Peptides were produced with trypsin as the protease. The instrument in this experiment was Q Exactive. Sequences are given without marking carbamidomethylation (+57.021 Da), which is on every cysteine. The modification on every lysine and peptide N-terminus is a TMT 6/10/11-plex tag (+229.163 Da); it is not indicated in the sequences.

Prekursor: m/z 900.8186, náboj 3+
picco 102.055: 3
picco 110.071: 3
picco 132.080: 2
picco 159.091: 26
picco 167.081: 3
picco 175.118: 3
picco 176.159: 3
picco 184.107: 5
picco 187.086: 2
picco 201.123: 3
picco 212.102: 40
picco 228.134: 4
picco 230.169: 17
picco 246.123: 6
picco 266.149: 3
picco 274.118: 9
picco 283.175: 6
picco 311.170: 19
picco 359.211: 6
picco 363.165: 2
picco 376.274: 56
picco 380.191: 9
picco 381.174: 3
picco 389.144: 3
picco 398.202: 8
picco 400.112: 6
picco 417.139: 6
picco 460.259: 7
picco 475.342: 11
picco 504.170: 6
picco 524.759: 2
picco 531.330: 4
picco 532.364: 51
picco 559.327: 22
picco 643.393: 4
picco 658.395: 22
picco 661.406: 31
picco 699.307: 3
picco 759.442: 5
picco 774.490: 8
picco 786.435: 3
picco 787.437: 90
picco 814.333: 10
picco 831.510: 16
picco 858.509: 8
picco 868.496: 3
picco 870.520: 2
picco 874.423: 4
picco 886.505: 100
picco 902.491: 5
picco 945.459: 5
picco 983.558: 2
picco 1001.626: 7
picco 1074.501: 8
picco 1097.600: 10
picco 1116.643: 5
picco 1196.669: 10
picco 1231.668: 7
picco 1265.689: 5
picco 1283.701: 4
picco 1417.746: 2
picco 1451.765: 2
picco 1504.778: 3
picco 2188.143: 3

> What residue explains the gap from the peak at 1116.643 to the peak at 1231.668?
gap=115.025; residue=aspartate (D); residue mass=115.027

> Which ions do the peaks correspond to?
376.274 y1 +K
475.342 y2 +V
532.364 y3 +G
661.406 y4 +E
774.490 y5 +L
831.510 y6 +G
1116.643 y9 +DIG
1231.668 y10 +D
1417.746 y11 +W
1504.778 y12 +S
359.211 b1 +E
460.259 b2 +T
559.327 b3 +V
658.395 b4 +V
787.437 b5 +E
886.505 b6 +V
983.558 b7 +P
1097.600 b8 +N
1196.669 b9 +V
1283.701 b10 +S
643.393 y4-H2O
870.520 y7-H2O
868.496 b6-H2O
1265.689 b10-H2O
1451.765 b11-H2O
531.330 a3
759.442 a5
858.509 a6
184.107 int PN-CO
201.123 int TV
212.102 int PN
228.134 int IGG
246.123 int SW-CO
274.118 int SW
311.170 int VPN
389.144 int SWD
398.202 int PNVS
417.139 int WDD
504.170 int SWDD
699.307 int PNVSWD
102.055 immonium E
159.091 immonium W
230.169 whole tag

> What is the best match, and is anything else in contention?
ETVVEVPNVSWDDIGGLEGVK
Confidence: 99%

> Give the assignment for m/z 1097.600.
Peak at m/z 1097.600, assigned b8: the first 8 residues (ETVVEVPN), charge 1+.

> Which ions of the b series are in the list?
b1, b2, b3, b4, b5, b6, b7, b8, b9 and b10.

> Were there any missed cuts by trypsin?
It has none.

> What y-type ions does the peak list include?
y1, y2, y3, y4, y5, y6, y9, y10, y11 and y12.